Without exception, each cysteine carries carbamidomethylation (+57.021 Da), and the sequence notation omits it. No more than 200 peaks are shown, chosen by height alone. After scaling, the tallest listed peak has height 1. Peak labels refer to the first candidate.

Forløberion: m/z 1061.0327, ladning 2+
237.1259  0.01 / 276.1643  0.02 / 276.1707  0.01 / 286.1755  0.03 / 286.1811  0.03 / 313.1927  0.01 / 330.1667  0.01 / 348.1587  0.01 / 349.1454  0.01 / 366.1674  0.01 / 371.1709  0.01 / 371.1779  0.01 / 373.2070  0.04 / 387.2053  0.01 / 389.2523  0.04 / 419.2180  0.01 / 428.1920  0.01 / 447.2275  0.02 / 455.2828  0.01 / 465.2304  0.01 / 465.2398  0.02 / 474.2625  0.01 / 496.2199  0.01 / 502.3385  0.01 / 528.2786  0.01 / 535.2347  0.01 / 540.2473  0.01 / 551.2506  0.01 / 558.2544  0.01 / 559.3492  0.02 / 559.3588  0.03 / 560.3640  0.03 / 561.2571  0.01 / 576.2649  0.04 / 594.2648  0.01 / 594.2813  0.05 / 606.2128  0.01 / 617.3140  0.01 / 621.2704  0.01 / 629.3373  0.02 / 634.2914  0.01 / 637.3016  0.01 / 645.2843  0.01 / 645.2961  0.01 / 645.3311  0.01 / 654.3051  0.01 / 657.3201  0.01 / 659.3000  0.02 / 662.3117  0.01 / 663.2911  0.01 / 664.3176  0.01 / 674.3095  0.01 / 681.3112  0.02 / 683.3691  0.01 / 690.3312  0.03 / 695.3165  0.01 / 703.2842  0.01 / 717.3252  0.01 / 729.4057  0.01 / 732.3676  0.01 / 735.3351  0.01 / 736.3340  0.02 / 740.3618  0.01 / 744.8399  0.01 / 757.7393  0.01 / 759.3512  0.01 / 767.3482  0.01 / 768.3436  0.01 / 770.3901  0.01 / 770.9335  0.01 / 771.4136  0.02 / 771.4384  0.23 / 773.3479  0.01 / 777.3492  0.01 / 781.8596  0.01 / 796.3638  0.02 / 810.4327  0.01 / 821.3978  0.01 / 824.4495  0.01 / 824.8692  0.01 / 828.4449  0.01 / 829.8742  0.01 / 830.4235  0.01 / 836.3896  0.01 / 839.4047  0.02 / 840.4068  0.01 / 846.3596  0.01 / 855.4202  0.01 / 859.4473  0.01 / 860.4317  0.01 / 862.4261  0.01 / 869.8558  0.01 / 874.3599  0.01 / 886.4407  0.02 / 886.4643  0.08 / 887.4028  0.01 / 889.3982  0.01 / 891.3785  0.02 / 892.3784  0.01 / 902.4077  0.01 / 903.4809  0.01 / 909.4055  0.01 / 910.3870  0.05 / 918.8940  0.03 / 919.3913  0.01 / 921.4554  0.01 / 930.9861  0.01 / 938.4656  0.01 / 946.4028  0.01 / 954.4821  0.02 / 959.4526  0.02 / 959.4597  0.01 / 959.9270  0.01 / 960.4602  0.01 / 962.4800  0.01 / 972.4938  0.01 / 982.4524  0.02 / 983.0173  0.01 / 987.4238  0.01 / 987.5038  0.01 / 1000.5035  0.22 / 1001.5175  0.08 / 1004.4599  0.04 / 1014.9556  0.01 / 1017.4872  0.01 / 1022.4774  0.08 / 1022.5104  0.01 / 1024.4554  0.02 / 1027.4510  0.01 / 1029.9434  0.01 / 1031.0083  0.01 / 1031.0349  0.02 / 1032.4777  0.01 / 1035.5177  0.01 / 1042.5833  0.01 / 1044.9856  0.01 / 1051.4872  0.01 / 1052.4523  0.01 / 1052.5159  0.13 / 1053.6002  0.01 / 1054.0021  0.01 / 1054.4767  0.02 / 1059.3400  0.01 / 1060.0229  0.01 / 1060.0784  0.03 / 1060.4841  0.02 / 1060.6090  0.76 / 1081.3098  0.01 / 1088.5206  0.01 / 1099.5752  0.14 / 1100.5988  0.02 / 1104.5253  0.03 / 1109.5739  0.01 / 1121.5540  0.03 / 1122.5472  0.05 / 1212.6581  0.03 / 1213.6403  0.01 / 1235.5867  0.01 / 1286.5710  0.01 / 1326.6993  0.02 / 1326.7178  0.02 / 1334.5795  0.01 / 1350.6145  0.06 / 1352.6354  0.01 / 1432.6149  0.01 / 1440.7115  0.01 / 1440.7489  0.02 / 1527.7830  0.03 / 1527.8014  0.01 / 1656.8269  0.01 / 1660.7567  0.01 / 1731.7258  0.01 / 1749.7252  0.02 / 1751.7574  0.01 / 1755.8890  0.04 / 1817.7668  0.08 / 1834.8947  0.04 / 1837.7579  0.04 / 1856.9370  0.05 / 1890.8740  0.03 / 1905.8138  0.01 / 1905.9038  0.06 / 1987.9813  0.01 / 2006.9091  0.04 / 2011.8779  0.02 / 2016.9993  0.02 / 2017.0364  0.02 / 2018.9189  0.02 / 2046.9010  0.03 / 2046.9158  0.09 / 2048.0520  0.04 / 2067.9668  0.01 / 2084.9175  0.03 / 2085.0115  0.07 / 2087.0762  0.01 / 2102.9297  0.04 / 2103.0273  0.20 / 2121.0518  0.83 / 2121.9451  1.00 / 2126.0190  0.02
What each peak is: 276.1643 = y2+ +TR, 389.2523 = y3+ +I, 502.3385 = y4+ +L, 559.3588 = y5+ +G, 771.4384 = y7+ +PN(+0.98), 886.4643 = y8+ +D, 1000.5035 = y9+ +N, 1099.5752 = y10+ +V, 1212.6581 = y11+ +L, 1326.6993 = y12+ +N, 1440.7489 = y13+ +N, 1527.7830 = y14+ +S, 1656.8269 = y15+ +E, 1755.8890 = y16+ +V, 1856.9370 = y17+ +T, 366.1674 = b3+ +TYT, 465.2398 = b4+ +V, 594.2813 = b5+ +E, 681.3112 = b6+ +S, 909.4055 = b8+ +NN, 1022.4774 = b9+ +L, 1121.5540 = b10+ +V, 1235.5867 = b11+ +N, 1350.6145 = b12+ +D, 348.1587 = b3-H2O+, 447.2275 = b4-H2O+, 576.2649 = b5-H2O+, 663.2911 = b6-H2O+, 777.3492 = b7-H2O+, 891.3785 = b8-H2O+, 1004.4599 = b9-H2O+, 1104.5253 = b10-NH3+, 237.1259 = a2+, 1052.5159 = parent-NH3++, 2121.0518 = parent+, 330.1667 = int(TVE), 892.3784 = b8-H2O+ isotope
Best match: TYTVESNNLVNDPN(+0.98)GLITR, probability 95%
Precursor error: +5.8 ppm; Explained intensity: 35%; Bond coverage: 15 of 18

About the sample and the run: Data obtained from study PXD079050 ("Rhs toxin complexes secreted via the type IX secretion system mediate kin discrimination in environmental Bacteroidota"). Taxon: Chryseobacterium nematophagum. Sample details: material: culture supernatant (secreted proteins); genotype: wild type; time: overnight culture; extract: TCA precipitation. Digested with trypsin. For these measurements the instrument was timsTOF HT.